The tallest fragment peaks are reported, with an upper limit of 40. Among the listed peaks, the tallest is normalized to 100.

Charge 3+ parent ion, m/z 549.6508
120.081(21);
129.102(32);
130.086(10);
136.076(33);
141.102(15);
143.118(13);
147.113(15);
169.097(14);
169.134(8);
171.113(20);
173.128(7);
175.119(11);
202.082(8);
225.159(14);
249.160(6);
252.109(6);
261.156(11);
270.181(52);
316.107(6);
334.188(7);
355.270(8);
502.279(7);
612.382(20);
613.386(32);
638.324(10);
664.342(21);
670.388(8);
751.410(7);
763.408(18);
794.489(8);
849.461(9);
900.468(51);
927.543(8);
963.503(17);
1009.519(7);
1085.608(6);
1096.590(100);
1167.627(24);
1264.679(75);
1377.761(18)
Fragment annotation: 147.113: y1; 261.156: y2; 664.342: y6; 763.408: y7; 900.468: y8; 1096.590: y10; 1167.627: y11; 1264.679: y12; 1377.761: y13; 171.113: b2; 270.181: b3; 129.102: y1-H2O; 130.086: y1-NH3; 143.118: a2; 141.102: internal-PA-CO; 169.097: internal-PA; 334.188: internal-PVH; 502.279: internal-PAPVH; 120.081: imm(F)
Top hit: LGVLPAPVHVGQFANK
Posterior probability: 0.99
Elemental formula: C77H123N21O19
Cleavages seen: 10 of 15
Species: Nematostella vectensis
Residues whose order the peaks leave open: L1-G2, P7-V8, G11-A14

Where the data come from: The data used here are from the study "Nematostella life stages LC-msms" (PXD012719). Sample origin: Nematostella vectensis. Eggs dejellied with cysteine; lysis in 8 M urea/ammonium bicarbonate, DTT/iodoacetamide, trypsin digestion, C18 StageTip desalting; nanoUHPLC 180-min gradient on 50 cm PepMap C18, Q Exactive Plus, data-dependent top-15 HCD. The sample was digested using trypsin. These are deconvoluted peaks, so an ion of higher charge, the precursor included, can appear at its 1+ m/z.